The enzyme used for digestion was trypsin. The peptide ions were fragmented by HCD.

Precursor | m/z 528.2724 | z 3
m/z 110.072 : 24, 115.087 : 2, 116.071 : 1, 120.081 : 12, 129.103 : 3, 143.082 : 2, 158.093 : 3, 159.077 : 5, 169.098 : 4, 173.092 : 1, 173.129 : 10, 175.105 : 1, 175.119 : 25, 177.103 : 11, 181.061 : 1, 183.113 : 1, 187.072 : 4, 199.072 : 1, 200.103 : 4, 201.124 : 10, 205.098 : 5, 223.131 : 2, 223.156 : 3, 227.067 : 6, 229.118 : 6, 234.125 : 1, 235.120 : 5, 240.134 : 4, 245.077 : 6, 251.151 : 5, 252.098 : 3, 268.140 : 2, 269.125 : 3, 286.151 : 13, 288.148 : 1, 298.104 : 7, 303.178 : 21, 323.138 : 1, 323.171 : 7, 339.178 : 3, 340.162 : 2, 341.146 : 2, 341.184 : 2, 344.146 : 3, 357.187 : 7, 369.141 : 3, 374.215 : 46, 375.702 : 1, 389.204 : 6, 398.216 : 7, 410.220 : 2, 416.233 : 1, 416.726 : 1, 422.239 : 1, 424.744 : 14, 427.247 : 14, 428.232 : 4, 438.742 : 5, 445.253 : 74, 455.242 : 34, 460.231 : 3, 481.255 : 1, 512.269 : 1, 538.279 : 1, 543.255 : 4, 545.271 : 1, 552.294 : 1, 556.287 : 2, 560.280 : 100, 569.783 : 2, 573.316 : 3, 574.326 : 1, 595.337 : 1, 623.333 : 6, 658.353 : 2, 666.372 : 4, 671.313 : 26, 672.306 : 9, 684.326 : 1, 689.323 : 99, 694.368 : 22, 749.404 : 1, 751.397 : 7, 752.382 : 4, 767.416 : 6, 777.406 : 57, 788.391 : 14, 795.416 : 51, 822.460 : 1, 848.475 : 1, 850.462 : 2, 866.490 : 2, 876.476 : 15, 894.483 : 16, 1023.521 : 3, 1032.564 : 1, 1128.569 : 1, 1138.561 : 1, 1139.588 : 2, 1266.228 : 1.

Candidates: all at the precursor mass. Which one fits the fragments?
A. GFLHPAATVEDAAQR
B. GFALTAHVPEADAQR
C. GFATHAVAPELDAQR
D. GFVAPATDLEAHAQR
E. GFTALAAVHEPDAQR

A

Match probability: 99%
Annotated peaks: 175.119 is y1, 303.178 is y2, 374.215 is y3, 445.253 is y4, 223.131 is y4^2, 560.280 is y5, 689.323 is y6, 788.391 is y7, 1128.569 is y11, 205.098 is b2, 455.242 is b4, 552.294 is b5, 623.333 is b6, 694.368 is b7, 795.416 is b8, 398.216 is b8^2, 894.483 is b9, 1023.521 is b10, 512.269 is b10^2, 1138.561 is b11, 569.783 is b11^2, 158.093 is y1-17, 286.151 is y2-17, 357.187 is y3-17, 543.255 is y5-17, 671.313 is y6-18, 777.406 is b8-18, 389.204 is b8-18^2, 876.476 is b9-18, 438.742 is b9-18^2, 177.103 is a2, 427.247 is a4, 595.337 is a6, 666.372 is a7, 866.490 is a9, 115.087 is internal-AA-28, 143.082 is internal-AA, 159.077 is internal-DA-28, 169.098 is internal-PA, 173.092 is internal-AT, 173.129 is internal-TV-28, 183.113 is internal-TV-18, 187.072 is internal-DA, 200.103 is internal-AQ, 201.124 is internal-TV, 223.156 is internal-LH-28, 227.067 is internal-ED-18, 229.118 is internal-VE, 235.120 is internal-HP, 240.134 is internal-PAA, 245.077 is internal-ED, 251.151 is internal-LH, 341.184 is internal-PAAT, 344.146 is internal-VED, 110.072 is imm H, 120.081 is imm F